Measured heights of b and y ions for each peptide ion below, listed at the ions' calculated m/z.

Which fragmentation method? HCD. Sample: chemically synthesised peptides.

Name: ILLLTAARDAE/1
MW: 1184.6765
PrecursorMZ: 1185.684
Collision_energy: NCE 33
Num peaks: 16
227.175 100 b2
340.259 89 b3
453.344 18 b4
490.226 14 y4
554.391 13 b5
561.263 15 y5
625.428 13 b6
632.300 20 y6
696.465 9 b7
733.348 13 y7
846.432 12 y8
852.567 39 b8
959.516 6 y9
967.594 81 b9
1038.631 19 b10
1072.600 4 y10

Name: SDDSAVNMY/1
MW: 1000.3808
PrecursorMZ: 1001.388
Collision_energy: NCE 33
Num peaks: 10
182.081 8 y1
203.066 24 b2
313.122 22 y2
318.093 59 b3
405.125 28 b4
427.165 8 y3
476.162 100 b5
575.231 29 b6
689.274 13 b7
820.314 24 b8

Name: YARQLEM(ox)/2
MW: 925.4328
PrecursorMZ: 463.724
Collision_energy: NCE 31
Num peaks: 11
166.053 100 y1
235.108 7 b2
260.137 4 b4²⁺
295.096 5 y2
381.201 3 b6²⁺
391.209 33 b3
519.267 42 b4
632.352 57 b5
692.340 25 y5
761.394 96 b6
763.377 27 y6

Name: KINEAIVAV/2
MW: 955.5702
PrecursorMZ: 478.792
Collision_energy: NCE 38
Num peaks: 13
118.086 100 y1
189.123 92 y2
242.186 4 b2
243.140 2 b4²⁺
278.658 1 b5²⁺
288.192 2 y3
356.229 5 b3
485.272 21 b4
556.309 65 b5
669.393 91 b6
768.461 20 b7
828.483 5 y8
839.499 3 b8

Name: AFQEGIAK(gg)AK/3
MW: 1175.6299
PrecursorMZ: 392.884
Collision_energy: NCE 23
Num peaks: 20
147.113 4 y1
218.150 17 y2
219.113 15 b2
230.648 1 y3²⁺
266.166 17 y4²⁺
322.708 3 y5²⁺
347.171 7 b3
351.219 3 y6²⁺
415.740 1 y7²⁺
460.288 41 y3
476.214 5 b4
479.769 17 y8²⁺
531.325 100 y4
533.235 32 b5
553.304 8 y9²⁺
644.409 5 y5
646.320 8 b6
701.430 10 y6
717.357 1 b7
830.473 5 y7

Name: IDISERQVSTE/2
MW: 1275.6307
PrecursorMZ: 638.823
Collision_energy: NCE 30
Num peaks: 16
148.060 53 y1
229.118 63 b2
249.108 73 y2
336.140 21 y3
342.202 12 b3
421.722 11 b7²⁺
714.378 16 b6
719.368 18 y6
842.437 29 b7
848.411 21 y7
935.443 100 y8
941.505 73 b8
1028.537 40 b9
1048.527 47 y9
1129.585 10 b10
1163.554 49 y10

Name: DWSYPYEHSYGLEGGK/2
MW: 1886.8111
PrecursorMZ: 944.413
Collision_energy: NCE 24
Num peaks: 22
204.134 4 y2
261.156 15 y3
302.114 21 b2
389.146 32 b3
390.198 8 y4
552.209 3 b4
560.304 7 y6
668.812 73 y12²⁺
723.367 7 y7
750.344 36 y13²⁺
793.860 40 y14²⁺
810.399 12 y8
886.899 35 y15²⁺
947.458 16 y9
1076.501 6 y10
1078.427 5 b8
1165.458 5 b9
1239.564 7 y11
1336.617 100 y12
1499.680 12 y13
1586.712 9 y14
1627.670 10 b13

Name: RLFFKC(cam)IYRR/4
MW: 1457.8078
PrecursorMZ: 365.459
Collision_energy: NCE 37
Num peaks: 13
175.119 100 y1
247.645 4 y3²⁺
270.192 59 b2
282.668 2 b4²⁺
304.187 8 y4²⁺
384.203 43 y5²⁺
417.261 42 b3
448.250 31 y6²⁺
494.283 7 y3
521.784 12 y7²⁺
564.329 7 b4
607.367 3 y4
692.424 4 b5

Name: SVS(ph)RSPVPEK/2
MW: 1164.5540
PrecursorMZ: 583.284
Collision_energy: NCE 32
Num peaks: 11
147.113 22 y1
187.108 2 b2
276.155 7 y2
373.208 100 y3
406.735 2 y7²⁺
569.329 1 y5
597.239 1 b5
656.361 1 y6
793.360 12 b7
812.462 1 y7
1019.456 1 b9

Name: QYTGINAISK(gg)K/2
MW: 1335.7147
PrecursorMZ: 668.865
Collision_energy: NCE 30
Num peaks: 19
147.113 12 y1
292.129 24 b2
389.251 20 y2
393.177 10 b3
444.269 3 y7²⁺
450.198 4 b4
472.780 2 y8²⁺
476.283 74 y3
523.304 10 y9²⁺
563.282 3 b5
589.367 36 y4
595.812 2 b10²⁺
604.835 3 y10²⁺
774.447 100 y6
887.531 13 y7
944.552 48 y8
1045.600 77 y9
1190.616 2 b10
1208.663 7 y10